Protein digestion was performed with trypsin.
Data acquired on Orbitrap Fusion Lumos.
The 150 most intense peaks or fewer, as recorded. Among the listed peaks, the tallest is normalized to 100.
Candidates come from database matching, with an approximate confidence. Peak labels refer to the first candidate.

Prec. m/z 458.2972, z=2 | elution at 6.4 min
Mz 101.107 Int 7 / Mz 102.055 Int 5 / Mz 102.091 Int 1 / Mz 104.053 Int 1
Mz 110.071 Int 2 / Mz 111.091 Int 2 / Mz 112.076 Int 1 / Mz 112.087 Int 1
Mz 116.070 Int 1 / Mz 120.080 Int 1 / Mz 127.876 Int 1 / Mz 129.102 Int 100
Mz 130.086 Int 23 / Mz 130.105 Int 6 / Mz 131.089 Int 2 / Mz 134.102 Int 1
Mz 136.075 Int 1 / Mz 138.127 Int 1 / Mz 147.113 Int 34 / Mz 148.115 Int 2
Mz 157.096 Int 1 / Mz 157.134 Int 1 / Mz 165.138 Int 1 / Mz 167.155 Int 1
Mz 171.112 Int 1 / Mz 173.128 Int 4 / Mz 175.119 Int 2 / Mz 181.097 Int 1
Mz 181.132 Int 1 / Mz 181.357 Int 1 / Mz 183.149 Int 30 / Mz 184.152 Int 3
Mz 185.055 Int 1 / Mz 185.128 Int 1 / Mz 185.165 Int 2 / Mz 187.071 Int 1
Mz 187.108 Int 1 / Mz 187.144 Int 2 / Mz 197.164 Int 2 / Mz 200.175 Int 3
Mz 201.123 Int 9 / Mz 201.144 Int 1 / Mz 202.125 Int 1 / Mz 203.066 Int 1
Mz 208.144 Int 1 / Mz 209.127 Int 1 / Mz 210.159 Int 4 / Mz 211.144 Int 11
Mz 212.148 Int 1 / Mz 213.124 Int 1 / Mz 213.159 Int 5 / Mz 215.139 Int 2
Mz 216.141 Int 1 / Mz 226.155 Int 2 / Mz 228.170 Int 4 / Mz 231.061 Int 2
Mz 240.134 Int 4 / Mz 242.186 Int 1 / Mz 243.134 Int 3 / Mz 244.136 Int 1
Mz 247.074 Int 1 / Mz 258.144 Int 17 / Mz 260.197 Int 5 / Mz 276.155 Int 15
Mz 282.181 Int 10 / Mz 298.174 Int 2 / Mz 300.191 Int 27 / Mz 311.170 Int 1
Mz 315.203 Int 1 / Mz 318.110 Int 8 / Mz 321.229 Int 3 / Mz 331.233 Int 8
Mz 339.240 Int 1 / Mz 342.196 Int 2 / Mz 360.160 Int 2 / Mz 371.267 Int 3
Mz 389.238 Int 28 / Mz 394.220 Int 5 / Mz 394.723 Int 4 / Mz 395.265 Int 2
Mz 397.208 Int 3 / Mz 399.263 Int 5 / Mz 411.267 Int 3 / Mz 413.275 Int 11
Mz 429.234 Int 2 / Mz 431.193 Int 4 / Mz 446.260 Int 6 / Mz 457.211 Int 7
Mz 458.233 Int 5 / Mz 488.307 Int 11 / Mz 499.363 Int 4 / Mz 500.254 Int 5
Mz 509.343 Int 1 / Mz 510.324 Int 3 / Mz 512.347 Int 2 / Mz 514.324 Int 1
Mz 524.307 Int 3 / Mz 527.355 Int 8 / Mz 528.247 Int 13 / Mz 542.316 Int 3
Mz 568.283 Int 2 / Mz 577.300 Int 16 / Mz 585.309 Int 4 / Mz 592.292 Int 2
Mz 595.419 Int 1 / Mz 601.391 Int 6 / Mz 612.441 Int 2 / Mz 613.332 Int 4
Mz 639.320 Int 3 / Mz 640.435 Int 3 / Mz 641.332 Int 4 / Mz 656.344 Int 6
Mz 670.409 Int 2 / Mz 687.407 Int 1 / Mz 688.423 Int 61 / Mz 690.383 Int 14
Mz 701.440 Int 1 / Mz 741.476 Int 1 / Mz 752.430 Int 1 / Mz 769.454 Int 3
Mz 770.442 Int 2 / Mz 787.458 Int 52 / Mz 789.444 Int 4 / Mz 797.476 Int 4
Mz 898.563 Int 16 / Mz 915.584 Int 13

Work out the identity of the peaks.
147.113 y1 | 276.155 y2 | 389.238 y3 | 488.307 y4 | 601.391 y5 | 688.423 y6 | 228.170 b2 | 315.203 b3 | 527.355 b5 | 640.435 b6 | 129.102 y1-H2O | 130.086 y1-NH3 | 258.144 y2-H2O | 670.409 y6-H2O | 210.159 b2-H2O | 211.144 b2-NH3 | 298.174 b3-NH3 | 509.343 b5-H2O | 510.324 b5-NH3 | 101.107 a1 | 200.175 a2 | 499.363 a5 | 612.441 a6 | 915.584 precursor | 282.181 VSL-H2O internal | 300.191 VSL internal | 399.263 VSLV internal | 413.275 SLVL internal | 102.055 imm E | 130.105 y1-H2O isotope | 131.089 y1-NH3 isotope | 148.115 y1 isotope | 212.148 b2-NH3 isotope

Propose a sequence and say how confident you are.
KVSLVLEK
Probability correct: 0.99

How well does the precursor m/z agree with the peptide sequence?
The error is -0.2 ppm relative to the theoretical m/z of 458.2973.